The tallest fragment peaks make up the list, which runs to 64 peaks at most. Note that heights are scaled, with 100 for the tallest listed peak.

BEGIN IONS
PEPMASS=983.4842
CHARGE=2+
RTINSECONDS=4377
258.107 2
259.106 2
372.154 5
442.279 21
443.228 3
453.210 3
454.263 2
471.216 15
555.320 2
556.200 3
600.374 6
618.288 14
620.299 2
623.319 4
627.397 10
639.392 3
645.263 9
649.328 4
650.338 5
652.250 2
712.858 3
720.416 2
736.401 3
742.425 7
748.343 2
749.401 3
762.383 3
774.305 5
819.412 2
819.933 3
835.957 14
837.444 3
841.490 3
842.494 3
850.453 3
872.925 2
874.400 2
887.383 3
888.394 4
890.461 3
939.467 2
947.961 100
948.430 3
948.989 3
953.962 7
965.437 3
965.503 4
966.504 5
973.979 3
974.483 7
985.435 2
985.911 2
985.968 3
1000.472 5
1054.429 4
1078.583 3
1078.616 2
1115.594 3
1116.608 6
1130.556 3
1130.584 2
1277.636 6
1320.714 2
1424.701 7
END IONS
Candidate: ADSSHFELLQTLGAGSFGK via the M+1 peak 0.90
Monoisotopic mass: 1963.9640 Da | Explained intensity: 16% | Backbone bonds with an ion: 7 of 18 | Neutral mass: 1964.954 Da (M+1 peak) | Order not shown by the fragments: A1-F6, G13-K19
Explained peaks: y7 at 623.32, y8 +L at 736.40, y9 +T at 837.44, y10 +Q at 965.50, y11 +L at 1078.58, y13 +EL at 1320.71, b6 at 645.26, b7 +E at 774.31, b8 +L at 887.38, b9 +L at 1000.47, prec-H2O^2 at 973.98, prec-NH3^2 at 974.48, b8 iso1 at 888.39, y10 iso1 at 966.50

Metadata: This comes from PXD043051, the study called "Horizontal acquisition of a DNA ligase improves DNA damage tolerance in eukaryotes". The sample under study is from Adineta vaga. The sample was digested using trypsin. The peptides were measured on timsTOF Pro.